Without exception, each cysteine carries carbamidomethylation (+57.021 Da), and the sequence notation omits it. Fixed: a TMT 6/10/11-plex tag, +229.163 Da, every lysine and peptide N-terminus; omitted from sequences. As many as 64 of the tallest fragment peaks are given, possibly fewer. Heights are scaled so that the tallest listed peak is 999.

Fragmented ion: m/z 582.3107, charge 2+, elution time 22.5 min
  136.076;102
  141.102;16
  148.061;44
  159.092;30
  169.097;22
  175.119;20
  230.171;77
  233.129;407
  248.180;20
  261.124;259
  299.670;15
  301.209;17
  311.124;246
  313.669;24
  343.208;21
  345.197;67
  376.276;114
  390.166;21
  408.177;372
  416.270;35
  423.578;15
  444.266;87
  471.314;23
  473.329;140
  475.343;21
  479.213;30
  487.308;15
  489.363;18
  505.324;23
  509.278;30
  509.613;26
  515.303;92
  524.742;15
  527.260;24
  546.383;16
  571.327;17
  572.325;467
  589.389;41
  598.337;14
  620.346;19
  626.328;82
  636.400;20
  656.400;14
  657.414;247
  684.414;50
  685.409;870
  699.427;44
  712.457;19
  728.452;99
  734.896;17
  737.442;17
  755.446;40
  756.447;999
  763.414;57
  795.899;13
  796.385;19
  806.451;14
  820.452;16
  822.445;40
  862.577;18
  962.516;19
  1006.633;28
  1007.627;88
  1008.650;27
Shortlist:
1. DVAGLAPYE: 99%
Modifications: only the fixed ones; Chemical formula: C50[13C]4H83N10[15N]O17; Calculated mass: 1162.6073 Da; Mass error: -0.4 ppm; Precursor neutral mass: 1162.607 Da
Peak identities:
  136.076 immonium Y
  141.102 internal-AP-CO
  148.061 y1+
  169.097 internal-AP
  230.171 intact tag
  233.129 internal-PY-CO
  261.124 internal-PY
  311.124 y2+
  345.197 b1+
  390.166 y3-H2O+
  408.177 y3+
  416.270 a2+
  444.266 b2+
  479.213 y4+
  487.308 a3+
  515.303 b3+
  572.325 b4+
  657.414 a5+
  685.409 b5+
  728.452 a6+
  756.447 b6+

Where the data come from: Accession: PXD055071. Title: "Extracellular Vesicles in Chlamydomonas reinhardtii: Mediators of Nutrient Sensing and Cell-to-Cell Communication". The sample analysed here came from Chlamydomonas reinhardtii. Sample conditions: material: extracellular vesicles from culture medium. Protein digestion was performed with trypsin. For these measurements the instrument was Orbitrap Fusion and fragmentation was done by HCD.